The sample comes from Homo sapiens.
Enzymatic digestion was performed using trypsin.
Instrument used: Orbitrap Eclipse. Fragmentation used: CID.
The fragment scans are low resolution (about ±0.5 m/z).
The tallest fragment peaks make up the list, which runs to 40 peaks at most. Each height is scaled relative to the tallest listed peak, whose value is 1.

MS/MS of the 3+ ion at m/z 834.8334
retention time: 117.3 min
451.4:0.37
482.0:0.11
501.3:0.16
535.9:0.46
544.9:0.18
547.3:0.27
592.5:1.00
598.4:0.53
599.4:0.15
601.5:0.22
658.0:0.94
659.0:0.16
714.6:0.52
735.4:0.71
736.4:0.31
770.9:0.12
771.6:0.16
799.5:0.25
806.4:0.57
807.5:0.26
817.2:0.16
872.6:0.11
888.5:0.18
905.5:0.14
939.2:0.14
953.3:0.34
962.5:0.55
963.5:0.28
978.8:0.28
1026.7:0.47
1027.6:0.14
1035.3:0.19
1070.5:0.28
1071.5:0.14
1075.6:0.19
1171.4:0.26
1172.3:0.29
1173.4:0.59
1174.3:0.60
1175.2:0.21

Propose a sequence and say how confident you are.
* (+304.21)-EIPDEISILLLGVAHFK(+304.21) (99%)

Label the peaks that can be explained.
ion	m/z
y1 +K(+304.21)	451.4
y2 +F	598.4
y3 +H	735.4
y4 +A	806.4
y5 +V	905.5
y6 +G	962.5
y6(2+)	482.0
y7 +L	1075.6
y13(2+)	872.6
y15(2+) +PD	978.8
y16(2+) +I	1035.3
b2 +(+304.21)-EI	547.3
b5 +PDE	888.5
b7(2+) +IS	544.9
b8(2+) +I	601.5
b9(2+) +L	658.0
b10(2+) +L	714.6
b11(2+) +L	770.9
b15(2+)	953.3
b16(2+) +F	1026.7
b7-H2O	1070.5
b8-H2O(2+)	592.5
y11(3+) or b6(2+)	501.3
y2 M+1	599.4
y3 M+1	736.4
y4 M+1	807.5
y6 M+1	963.5
b7-H2O M+1	1071.5

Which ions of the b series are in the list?
b2, b5, b7, b8, b9, b10, b11, b15 and b16.

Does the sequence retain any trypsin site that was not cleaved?
No missed cleavages.

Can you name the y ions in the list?
y1, y2, y3, y4, y5, y6, y7, y13, y15 and y16.

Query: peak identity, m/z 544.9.
m/z 544.9 represents b7(2+), namely the first 7 residues (EIPDEIS), charge 2+.